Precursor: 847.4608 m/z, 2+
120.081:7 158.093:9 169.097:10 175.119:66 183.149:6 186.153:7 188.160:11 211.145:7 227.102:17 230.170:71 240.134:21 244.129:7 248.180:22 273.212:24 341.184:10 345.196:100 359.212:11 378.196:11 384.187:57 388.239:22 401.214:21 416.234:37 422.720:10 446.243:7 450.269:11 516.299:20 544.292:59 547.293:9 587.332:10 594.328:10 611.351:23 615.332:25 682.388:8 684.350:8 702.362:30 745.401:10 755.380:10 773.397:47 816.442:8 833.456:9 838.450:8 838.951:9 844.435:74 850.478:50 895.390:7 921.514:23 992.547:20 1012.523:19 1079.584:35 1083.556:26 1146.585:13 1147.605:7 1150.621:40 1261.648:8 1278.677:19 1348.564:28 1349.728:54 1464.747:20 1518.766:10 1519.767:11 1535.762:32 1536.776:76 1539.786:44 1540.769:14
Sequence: [TMT6plex]-DAQASAAPAAPLPER
Match probability: 90%
Monoisotopic mass: 1692.8998 Da | Matched intensity: 73% | Precursor neutral mass: 1692.907 Da
Peak identities:
y1 175.119
y3 401.214
y5 611.351
y6 682.388
y8 850.478
y9 921.514
y10 992.547
y11 1079.584
y12 1150.621
y13 1278.677
y14 1349.728
b1 345.196
b2 416.234
b3 544.292
b4 615.332
b5 702.362
b6 773.397
b7 844.435
b9 1012.523
b10 1083.556
y1-NH3 158.093
y3-NH3 384.187
y5-NH3 594.328
y8-NH3 833.456
y13-NH3 1261.648
b5-H2O 684.350
a2 388.239
a3 516.299
a4 587.332
a6 745.401
a7 816.442
p-H2O²⁺ 838.450
p-NH3²⁺ 838.951
internal AP 169.097
internal PL-CO 183.149
internal PL 211.145
internal PE 227.102
internal AAP 240.134
internal PAAPL 450.269
cleaved tag 230.170

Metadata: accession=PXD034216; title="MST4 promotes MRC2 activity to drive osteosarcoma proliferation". The sample under study is from Homo sapiens. The sample: strain: SaOS-2; material: osteosarcoma cells; tmt mix: MST4 overexpression and empty vector control, three replicates each. Protein digestion was performed with trypsin. The instrument in this experiment was Orbitrap Fusion; ions were fragmented by HCD.